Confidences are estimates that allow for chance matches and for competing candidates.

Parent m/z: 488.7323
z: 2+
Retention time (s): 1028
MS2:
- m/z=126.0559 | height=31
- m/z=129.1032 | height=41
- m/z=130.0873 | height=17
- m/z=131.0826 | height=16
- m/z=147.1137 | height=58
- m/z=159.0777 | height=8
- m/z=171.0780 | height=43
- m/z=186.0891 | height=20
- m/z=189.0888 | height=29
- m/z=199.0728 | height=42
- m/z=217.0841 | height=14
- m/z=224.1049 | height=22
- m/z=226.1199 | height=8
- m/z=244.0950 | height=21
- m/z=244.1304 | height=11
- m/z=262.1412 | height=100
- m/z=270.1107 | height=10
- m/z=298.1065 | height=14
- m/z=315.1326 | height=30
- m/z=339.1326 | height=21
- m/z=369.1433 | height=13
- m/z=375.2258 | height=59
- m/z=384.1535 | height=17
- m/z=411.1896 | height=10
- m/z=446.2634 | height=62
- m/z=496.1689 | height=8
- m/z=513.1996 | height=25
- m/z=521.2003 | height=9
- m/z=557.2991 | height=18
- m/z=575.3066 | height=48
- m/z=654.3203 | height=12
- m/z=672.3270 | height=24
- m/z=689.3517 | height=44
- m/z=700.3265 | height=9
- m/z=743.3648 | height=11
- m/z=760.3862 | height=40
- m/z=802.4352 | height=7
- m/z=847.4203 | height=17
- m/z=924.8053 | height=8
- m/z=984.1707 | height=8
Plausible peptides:
- ESANEALDK [0.99]
Modifications: none
Elemental formula: C39H65N11O18
Monoisotopic mass: 975.4509 Da
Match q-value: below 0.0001
Source protein: Ankyrin-1-like isoform X1 (LOC113497879, A0A7E5VYS0)
Order taken from the database: none
Labelled peaks: [(129.1032, "y1-H2O"), (130.0873, "y1-NH3"), (131.0826, "int SA-CO"), (147.1137, "y1"), (159.0777, "int SA"), (186.0891, "int AN"), (189.0888, "a2"), (199.0728, "b2-H2O"), (217.0841, "b2"), (244.0950, "int NE"), (244.1304, "y2-H2O"), (262.1412, "y2"), (270.1107, "b3-H2O"), (315.1326, "int ANE"), (375.2258, "y3"), (384.1535, "b4-H2O"), (446.2634, "y4"), (513.1996, "b5-H2O"), (557.2991, "y5-H2O"), (575.3066, "y5"), (672.3270, "y6-NH3"), (689.3517, "y6"), (743.3648, "y7-NH3"), (760.3862, "y7"), (847.4203, "y8")]

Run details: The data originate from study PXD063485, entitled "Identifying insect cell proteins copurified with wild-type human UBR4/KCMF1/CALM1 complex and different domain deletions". Biological source: Trichoplusia ni. Digestion was done with trypsin. Measured on Orbitrap Exploris 480 (HCD).